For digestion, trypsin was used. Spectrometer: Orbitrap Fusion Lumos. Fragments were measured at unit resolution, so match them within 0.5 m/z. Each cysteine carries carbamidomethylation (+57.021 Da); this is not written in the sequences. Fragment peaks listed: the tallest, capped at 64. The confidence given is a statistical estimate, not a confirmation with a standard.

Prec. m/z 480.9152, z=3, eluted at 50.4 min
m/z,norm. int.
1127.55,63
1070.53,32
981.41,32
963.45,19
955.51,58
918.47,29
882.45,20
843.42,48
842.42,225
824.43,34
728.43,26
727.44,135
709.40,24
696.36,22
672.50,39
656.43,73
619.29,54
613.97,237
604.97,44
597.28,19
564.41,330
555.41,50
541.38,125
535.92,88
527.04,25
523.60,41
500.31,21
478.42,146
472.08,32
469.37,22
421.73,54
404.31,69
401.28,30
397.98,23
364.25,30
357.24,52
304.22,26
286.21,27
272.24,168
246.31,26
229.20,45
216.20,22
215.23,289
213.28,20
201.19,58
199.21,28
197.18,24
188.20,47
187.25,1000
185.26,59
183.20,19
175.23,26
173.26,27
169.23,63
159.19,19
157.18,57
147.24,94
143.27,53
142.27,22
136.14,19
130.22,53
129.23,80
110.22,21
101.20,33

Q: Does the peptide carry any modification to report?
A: Modifications to report: none.

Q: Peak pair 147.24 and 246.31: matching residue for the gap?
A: Subtraction gives 99.07, which matches the residue mass of valine (V) (99.07).

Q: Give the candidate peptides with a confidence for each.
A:
- TLVGDLDADHGTVK (99%)

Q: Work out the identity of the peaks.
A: {"H immonium": 110.22, "y1-H2O": 129.23, "y1": 147.24, "a2": 187.25, "b2-H2O": 197.18, "b2": 215.23, "y2-NH3": 229.20, "y2": 246.31, "a3": 286.21, "y7(2+)": 364.25, "y4": 404.31, "y8(2+)": 421.73, "y9(2+)": 478.42, "y10(2+)": 535.92, "y5": 541.38, "y11(2+)": 564.41, "y12(2+)": 613.97, "y6": 656.43, "y7-H2O": 709.40, "y7": 727.44, "y7 13C": 728.43, "y8-H2O": 824.43, "y8": 842.42, "y8 13C": 843.42, "b9-H2O": 882.45, "y9": 955.51, "y10": 1070.53, "y11": 1127.55}

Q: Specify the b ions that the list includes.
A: b2.

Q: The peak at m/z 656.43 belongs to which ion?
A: The signal at m/z 656.43 corresponds to y6, namely the last 6 residues (DHGTVK), charge 1+.

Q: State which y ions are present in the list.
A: y1, y2, y4, y5, y6, y7, y8, y9, y10, y11 and y12.